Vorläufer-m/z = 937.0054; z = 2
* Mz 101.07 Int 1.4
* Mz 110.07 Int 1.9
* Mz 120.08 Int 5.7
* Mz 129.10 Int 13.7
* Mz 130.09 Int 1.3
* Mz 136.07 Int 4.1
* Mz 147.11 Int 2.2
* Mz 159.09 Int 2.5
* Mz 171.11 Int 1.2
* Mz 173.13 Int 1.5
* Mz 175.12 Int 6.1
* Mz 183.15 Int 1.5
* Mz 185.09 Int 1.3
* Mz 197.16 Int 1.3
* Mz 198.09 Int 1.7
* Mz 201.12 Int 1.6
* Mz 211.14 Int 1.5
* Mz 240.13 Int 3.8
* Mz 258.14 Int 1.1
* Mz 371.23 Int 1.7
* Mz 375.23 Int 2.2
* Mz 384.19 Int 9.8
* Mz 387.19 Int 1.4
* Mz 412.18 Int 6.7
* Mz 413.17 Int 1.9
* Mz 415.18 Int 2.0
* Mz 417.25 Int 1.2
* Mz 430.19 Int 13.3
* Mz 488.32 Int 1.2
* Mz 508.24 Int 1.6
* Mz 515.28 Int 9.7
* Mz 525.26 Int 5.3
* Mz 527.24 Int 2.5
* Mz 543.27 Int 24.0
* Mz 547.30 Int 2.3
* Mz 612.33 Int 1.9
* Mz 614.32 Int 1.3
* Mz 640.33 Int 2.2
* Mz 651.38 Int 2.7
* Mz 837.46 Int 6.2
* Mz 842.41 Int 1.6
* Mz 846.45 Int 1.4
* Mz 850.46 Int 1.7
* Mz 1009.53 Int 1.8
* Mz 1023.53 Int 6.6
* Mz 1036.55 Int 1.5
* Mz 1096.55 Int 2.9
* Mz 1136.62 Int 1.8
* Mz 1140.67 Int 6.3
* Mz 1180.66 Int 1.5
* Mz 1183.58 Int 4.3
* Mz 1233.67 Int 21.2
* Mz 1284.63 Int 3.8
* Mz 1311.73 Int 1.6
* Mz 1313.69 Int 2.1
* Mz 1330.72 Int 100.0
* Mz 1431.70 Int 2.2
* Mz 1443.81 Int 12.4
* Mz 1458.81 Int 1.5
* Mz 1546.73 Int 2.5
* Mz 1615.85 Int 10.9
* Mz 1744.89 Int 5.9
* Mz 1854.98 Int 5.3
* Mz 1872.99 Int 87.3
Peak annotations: 175.12 (y1) | 375.23 (y3) | 651.38 (y5) | 837.46 (y6) | 1023.53 (y7) | 1136.62 (y8) | 1233.67 (y9) | 1330.72 (y10) | 1443.81 (y11) | 1615.85 (y13) | 1744.89 (y14) | 258.14 (b2) | 430.19 (b4) | 543.27 (b5) | 640.33 (b6) | 850.46 (b8) | 1036.55 (b9) | 1313.69 (y10-NH3) | 240.13 (b2-H2O) | 412.18 (b4-H2O) | 413.17 (b4-NH3) | 525.26 (b5-H2O) | 515.28 (a5) | 612.33 (a6) | 1872.99 (p) | 173.13 (int VT-CO) | 183.15 (int LP-CO) | 201.12 (int VT) | 211.14 (int LP) | 415.18 (int EGDL) | 136.07 (imm(Y)) | 159.09 (imm(W))
Hits:
1) KEGDLPPLWWYIVTR: firm, 99%
Molecular formula: C91H133N21O22
Calculated monoisotopic mass: 1871.9934 Da
Mass error: +1.5 ppm
Bond coverage: 11 of 14
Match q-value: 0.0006
Source protein: NADH dehydrogenase [ubiquinone] 1 beta subcomplex subunit 9 (NDUFB9, Q9Y6M9)
Protein positions: 159-173
Species: Homo sapiens

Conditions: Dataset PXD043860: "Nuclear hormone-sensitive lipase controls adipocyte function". Derived from Homo sapiens. enzyme=trypsin. Acquired on Q Exactive. The software merged each recognised isotope cluster into one peak at charge 1.